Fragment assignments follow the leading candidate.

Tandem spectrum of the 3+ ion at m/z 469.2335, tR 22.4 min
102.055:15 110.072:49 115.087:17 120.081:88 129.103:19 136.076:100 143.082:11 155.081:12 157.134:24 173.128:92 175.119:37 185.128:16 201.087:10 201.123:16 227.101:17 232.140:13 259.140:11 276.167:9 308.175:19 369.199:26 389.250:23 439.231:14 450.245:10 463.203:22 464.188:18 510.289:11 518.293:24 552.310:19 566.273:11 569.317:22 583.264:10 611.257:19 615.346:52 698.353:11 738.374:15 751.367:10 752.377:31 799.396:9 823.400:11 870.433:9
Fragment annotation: 175.119 y(1), 276.167 y(2), 389.250 y(3), 518.293 y(4), 615.346 y(5), 308.175 y(5)++, 259.140 y(2)-NH3, 463.203 b(4)-H2O, 464.188 b(4)-NH3, 611.257 b(5)-NH3, 227.101 int(PE), 102.055 E immonium, 110.072 H immonium, 120.081 F immonium, 136.076 Y immonium
Call: QQSHFYPEITR [99%]
Modified residues: none | Elemental formula: C63H92N18O19 | Error: +0.0 ppm | Bond coverage: 5 of 10 | Protein match: NAD-dependent epimerase/dehydratase family protein (A6E75_09010, A0A2T9Q355) | Location: 34-44

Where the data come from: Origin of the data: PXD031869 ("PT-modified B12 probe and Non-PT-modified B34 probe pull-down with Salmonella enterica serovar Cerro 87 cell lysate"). The material is from Salmonella enterica subsp. enterica serovar Cerro. Pull-down of proteins from Salmonella enterica serovar Cerro 87 lysate using biotinylated DNA probes with or without phosphorothioate (PT) modification. The design compares proteins bound to the PT-modified probe (B12) with those bound to the non-PT probe (B34), which has the same sequence. Sample conditions: strain: Cerro 87; material: cell lysate pull-down; medium: LB; treatment: PT-modified DNA probe B12 pull-down. Digest: trypsin. For these measurements the instrument was Q Exactive.